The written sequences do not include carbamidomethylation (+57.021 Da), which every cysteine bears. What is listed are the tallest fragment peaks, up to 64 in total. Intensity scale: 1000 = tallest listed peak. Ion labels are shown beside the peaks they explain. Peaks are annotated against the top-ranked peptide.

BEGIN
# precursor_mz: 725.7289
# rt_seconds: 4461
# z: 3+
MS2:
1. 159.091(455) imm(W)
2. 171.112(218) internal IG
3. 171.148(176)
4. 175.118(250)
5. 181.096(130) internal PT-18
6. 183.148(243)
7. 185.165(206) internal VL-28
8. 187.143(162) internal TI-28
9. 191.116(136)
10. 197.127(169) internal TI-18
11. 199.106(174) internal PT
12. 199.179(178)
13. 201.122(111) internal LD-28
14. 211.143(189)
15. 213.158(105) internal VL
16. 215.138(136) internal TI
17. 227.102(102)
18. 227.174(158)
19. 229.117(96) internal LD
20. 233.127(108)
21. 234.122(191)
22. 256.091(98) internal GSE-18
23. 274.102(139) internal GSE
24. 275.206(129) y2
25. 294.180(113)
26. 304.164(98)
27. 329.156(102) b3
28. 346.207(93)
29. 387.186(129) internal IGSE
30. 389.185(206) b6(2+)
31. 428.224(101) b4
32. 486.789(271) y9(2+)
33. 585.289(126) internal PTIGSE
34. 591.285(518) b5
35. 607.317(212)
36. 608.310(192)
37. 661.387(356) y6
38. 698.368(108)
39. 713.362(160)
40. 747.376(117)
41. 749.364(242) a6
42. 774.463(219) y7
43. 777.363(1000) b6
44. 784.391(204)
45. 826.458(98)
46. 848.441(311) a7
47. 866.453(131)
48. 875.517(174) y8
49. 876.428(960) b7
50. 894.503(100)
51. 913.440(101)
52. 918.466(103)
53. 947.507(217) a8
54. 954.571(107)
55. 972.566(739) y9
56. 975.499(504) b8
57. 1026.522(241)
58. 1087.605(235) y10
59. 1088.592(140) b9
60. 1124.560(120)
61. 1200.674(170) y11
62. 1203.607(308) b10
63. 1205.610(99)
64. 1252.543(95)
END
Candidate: RGDVYWVVLDPTIGSEIKK
Confidence in the match: 0.99
Mods: none
Elemental formula: C100H159N25O29
Calculated monoisotopic mass: 2174.1736 Da
Error: -4.0 ppm
Matched intensity: 69%
Bonds covered: 12 of 18
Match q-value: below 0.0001
Measured neutral mass: 2174.165 Da
Order taken from the database: R1-D3, G14-I17

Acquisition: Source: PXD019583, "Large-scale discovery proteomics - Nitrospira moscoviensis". The biological source of the sample is Nitrospira moscoviensis. Sample details: run type: fraction series; strain: M-1; genome: NZ_CP011801.1; material: cells; medium: NOB mineral salts medium with nitrite; setting: membrane bioreactor, steady state; extract: soluble protein fraction, high pH reversed-phase fractionated; fraction: high pH fraction 6. Proteins were digested with trypsin. Spectra from Q Exactive.